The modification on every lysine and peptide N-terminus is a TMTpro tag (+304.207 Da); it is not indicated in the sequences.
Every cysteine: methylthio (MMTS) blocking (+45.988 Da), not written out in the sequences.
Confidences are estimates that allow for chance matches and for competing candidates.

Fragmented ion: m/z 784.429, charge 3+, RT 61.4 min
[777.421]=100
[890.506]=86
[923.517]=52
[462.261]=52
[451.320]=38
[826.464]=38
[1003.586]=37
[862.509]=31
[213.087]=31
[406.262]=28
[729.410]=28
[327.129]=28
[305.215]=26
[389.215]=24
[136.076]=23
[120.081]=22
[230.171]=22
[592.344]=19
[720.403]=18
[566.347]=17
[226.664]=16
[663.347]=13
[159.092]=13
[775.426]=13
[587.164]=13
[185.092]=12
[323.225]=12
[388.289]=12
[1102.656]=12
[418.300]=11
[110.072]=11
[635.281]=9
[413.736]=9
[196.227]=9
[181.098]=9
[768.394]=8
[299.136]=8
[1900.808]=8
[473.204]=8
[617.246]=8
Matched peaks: 451.320 (y1 +K), 566.347 (y2 +D), 729.410 (y3 +Y), 826.464 (y4 +P), 413.736 (y4^2+), 923.517 (y5 +P), 462.261 (y5^2+), 406.262 (b1 +T), 592.344 (b2 +W), 720.403 (b3 +Q), 777.421 (b4 +G), 890.506 (b5 +L), 1003.586 (b6 +I), 1102.656 (b7 +V), 862.509 (a5), 185.092 (internal PD-CO), 213.087 (internal PD), 327.129 (internal PDN), 473.204 (internal PPYD), 136.076 (immonium Y), 159.092 (immonium W), 305.215 (tag ion)
Candidates:
1. TWQGLIVPDNPPYDK (prob. 99%)
Modifications: only the fixed ones | Chemical formula: C97[13C]14H169N21[15N]4O30 | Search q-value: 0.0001 | Protein's organism: Homo sapiens | Measured neutral mass: 2350.265 Da | Specificity: one end was not made by the enzyme | Residues whose order the peaks leave open: P8-N10

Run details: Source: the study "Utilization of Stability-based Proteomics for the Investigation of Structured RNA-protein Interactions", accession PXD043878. Organism of origin: Homo sapiens. Recorded for this sample: strain: LNCaP; material: nuclear lysate. The proteins were cleaved with trypsin. The spectra come from Orbitrap Exploris 480, and fragmentation was by HCD.